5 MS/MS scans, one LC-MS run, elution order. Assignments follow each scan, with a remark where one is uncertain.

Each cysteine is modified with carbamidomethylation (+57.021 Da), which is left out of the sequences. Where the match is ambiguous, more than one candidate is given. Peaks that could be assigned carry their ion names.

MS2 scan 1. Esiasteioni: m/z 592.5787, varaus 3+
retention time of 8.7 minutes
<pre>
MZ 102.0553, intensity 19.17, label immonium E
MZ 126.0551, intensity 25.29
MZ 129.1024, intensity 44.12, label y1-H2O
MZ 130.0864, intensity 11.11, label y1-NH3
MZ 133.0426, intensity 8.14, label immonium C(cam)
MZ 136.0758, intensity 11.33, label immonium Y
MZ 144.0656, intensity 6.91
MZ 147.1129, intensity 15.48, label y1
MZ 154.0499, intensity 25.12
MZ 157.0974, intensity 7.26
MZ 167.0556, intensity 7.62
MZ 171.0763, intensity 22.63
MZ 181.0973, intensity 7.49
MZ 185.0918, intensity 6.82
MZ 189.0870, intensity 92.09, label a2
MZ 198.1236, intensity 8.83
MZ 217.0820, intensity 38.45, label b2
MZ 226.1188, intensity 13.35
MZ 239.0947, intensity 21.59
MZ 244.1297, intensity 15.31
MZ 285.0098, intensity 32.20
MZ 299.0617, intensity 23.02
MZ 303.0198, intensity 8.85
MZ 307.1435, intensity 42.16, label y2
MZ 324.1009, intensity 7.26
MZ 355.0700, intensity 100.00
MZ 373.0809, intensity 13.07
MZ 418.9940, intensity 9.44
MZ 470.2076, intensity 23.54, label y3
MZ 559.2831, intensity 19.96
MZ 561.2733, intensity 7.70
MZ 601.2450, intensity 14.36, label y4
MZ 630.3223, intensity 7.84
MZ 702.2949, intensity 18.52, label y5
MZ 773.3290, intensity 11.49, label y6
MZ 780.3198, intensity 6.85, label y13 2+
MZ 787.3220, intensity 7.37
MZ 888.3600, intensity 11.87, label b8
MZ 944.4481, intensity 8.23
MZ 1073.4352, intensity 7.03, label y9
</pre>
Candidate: SEN[Deamidated]KNEGQDATMYCK (50%); or SENKN[Deamidated]EGQDATMYCK (45%)
From protein: Neuroplastin (NPTN, Q9Y639)
Location: 246-260
Taxon: Homo sapiens

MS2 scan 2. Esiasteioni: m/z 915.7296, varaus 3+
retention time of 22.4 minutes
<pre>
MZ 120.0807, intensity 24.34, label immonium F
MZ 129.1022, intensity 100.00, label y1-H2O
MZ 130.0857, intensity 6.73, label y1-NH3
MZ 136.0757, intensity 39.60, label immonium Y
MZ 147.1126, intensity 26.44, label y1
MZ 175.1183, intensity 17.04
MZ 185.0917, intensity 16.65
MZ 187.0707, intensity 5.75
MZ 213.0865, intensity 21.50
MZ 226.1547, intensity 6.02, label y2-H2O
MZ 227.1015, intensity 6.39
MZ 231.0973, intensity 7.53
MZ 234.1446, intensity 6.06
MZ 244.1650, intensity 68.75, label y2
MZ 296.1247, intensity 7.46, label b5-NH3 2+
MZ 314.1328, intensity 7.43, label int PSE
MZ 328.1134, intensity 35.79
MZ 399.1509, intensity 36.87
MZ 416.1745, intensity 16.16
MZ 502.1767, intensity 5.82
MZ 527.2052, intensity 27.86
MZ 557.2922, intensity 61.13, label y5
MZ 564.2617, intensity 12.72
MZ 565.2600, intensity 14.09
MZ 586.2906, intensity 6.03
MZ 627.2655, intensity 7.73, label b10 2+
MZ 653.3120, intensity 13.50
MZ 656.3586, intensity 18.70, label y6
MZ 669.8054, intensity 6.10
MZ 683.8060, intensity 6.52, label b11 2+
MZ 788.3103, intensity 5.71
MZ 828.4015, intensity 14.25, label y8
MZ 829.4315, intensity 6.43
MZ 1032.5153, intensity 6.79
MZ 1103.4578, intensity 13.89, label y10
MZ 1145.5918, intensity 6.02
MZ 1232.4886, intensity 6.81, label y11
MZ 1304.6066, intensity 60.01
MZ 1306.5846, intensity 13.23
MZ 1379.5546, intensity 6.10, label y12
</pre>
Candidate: [Carbamyl]-YKDSAQRDDMIFEDCGDVPSEPK (90%)
Modified residues: carbamylation on the N-terminus
Formula: C114H173N31O44S2
Theoretical neutral mass: 2744.1694 Da
Mass error: -0.9 ppm
From protein: Sodium/potassium-transporting ATPase subunit beta-1 (ATP1B1, P05026)
Location: 112-134
Taxon: Homo sapiens
Order taken from the database: Y1-M10, D14-C15, G16-D17, P19-E21

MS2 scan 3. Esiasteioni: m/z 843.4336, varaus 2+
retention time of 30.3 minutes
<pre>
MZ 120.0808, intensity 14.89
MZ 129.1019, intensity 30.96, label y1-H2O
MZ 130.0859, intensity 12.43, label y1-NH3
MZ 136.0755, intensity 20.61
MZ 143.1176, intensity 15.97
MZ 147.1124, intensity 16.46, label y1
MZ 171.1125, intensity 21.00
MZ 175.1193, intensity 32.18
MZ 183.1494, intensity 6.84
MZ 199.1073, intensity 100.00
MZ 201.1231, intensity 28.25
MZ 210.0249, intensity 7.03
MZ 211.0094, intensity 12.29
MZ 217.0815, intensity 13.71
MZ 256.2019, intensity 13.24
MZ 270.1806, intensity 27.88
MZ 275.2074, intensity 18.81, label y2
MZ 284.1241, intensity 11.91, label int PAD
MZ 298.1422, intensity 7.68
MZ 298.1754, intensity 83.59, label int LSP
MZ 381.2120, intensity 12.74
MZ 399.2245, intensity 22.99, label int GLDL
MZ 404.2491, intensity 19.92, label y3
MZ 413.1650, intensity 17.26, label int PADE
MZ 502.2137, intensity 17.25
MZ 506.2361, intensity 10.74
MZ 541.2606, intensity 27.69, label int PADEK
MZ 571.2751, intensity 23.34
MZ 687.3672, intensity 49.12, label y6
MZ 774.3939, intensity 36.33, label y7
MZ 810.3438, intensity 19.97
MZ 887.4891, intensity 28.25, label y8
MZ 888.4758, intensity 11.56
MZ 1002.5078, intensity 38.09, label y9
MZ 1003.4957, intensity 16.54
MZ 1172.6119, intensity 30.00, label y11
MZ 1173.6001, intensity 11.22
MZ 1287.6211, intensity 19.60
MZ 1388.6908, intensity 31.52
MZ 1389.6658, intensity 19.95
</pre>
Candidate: [Carbamyl]-GVVTNGLDLSPADEKK (90%)
Modified residues: carbamylation on the N-terminus
Formula: C71H120N20O27
Theoretical neutral mass: 1684.8632 Da
Mass error: -6.2 ppm
From protein: Neurofilament medium polypeptide (NEFM, P07197)
Location: 828-843
Taxon: Homo sapiens
Order taken from the database: G1-N5, G6-L7, P11-D13

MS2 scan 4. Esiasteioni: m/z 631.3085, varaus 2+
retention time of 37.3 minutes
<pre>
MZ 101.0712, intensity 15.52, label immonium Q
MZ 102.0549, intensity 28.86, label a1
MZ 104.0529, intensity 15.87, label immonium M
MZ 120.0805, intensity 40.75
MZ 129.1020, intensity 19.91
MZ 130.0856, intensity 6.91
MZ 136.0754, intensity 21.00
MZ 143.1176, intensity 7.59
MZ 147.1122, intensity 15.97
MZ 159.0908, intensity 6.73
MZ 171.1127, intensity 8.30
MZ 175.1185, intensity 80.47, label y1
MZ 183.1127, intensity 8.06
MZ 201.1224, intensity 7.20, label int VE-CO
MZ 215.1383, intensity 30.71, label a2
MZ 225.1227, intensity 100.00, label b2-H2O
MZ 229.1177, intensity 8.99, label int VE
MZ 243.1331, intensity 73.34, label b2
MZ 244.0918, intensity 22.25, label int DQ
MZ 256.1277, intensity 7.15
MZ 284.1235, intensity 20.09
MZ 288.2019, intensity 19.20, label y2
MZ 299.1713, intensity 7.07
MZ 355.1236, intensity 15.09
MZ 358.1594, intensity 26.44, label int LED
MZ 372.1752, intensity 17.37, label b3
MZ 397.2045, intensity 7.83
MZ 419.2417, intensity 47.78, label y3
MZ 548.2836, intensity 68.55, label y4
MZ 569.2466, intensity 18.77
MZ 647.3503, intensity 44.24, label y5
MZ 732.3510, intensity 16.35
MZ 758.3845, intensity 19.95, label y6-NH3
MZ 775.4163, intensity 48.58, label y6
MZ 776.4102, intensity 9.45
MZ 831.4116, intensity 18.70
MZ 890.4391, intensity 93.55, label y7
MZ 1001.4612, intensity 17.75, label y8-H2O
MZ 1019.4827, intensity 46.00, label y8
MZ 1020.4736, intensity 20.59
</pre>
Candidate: [Acetyl]-SLEDQVEMLR (99%)
Modified residues: acetylation on the N-terminus
Formula: C52H88N14O20S
Theoretical neutral mass: 1260.6020 Da
Mass error: +0.4 ppm
From protein: Glucosidase 2 subunit beta (PRKCSH, P14314)
Location: 168-177
Taxon: Homo sapiens
Order taken from the database: S1-L2

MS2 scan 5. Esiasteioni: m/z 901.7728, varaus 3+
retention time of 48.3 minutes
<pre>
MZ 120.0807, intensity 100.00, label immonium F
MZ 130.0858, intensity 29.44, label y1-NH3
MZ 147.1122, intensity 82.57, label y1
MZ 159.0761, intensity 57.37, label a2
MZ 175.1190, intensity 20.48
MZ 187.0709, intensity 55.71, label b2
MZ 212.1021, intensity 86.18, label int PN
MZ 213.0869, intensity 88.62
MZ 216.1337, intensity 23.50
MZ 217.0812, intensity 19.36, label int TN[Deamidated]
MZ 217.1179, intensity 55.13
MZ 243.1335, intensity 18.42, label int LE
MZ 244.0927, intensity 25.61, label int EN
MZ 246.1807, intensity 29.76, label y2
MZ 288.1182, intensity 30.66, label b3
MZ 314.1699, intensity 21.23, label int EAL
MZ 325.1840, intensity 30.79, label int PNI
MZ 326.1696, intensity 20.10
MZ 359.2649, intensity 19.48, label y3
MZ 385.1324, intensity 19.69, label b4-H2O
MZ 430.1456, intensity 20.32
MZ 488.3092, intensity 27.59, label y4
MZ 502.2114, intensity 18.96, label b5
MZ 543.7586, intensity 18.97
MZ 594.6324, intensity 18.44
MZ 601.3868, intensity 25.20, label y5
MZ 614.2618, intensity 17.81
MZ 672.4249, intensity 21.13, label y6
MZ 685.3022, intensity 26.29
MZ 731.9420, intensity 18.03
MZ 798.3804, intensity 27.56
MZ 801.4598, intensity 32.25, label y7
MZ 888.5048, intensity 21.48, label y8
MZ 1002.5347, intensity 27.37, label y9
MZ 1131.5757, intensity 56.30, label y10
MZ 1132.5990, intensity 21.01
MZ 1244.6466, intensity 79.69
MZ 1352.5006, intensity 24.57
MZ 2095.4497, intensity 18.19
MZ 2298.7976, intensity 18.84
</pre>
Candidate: DATN[Deamidated]VGDEGGFAPNILENSEALELVK (95%)
Modified residues: deamidation on N4
Formula: C116H183N29O45
Theoretical neutral mass: 2702.2923 Da
Mass error: +1.6 ppm
From protein: Gamma-enolase (ENO2, P09104)
Location: 203-228
Taxon: Homo sapiens
Order taken from the database: D1-A2, N4-V5, G6-L16

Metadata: Sample organism: Homo sapiens. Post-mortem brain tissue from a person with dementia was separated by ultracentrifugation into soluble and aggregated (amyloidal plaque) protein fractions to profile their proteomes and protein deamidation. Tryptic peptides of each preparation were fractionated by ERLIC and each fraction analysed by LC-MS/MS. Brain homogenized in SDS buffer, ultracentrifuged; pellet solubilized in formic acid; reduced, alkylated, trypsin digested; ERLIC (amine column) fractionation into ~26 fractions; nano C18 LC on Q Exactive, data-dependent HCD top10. Experimental condition: run type: fraction series; material: post-mortem brain tissue; clinical group: dementia; fraction: ERLIC fraction 13. The protease used was trypsin. Spectra were acquired by HCD fragmentation.